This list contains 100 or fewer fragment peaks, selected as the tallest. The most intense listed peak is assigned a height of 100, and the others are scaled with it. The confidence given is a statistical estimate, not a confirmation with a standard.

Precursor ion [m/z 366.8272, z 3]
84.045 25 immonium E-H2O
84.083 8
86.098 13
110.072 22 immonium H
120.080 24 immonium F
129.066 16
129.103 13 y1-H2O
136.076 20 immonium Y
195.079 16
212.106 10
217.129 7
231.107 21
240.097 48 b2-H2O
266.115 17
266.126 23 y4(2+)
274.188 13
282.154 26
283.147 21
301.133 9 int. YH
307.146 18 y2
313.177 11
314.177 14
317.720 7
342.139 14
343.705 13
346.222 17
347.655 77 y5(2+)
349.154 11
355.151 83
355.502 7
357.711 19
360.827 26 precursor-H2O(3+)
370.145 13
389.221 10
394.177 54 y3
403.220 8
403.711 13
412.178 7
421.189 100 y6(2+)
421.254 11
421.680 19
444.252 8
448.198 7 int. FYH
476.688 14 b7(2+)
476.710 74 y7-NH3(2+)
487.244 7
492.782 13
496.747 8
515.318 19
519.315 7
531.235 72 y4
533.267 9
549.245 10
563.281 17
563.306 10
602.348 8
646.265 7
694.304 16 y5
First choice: EQFYHSC[+57.0215]K, 99%
Modified residues: carbamidomethylation on C7
Formula: C48H67N13O15S
Theoretical neutral mass: 1097.4600 Da
Precursor error: -0.2 ppm
Bond coverage: 6 of 7
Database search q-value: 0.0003
Precursor neutral mass: 1097.460 Da
Order taken from the database: E1-Q2

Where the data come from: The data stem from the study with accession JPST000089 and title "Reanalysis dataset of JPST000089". Species sampled: Homo sapiens. Peptides were identified with three search engines combined by a search-engine-independent score at 1% false discovery rate. Runs appear to be repeated analyses of one cell line without experimental groups. Experimental condition: strain: TIG-120; material: dermal fibroblast cells. The digesting enzyme was trypsin. Instrument of acquisition: TripleTOF 5600.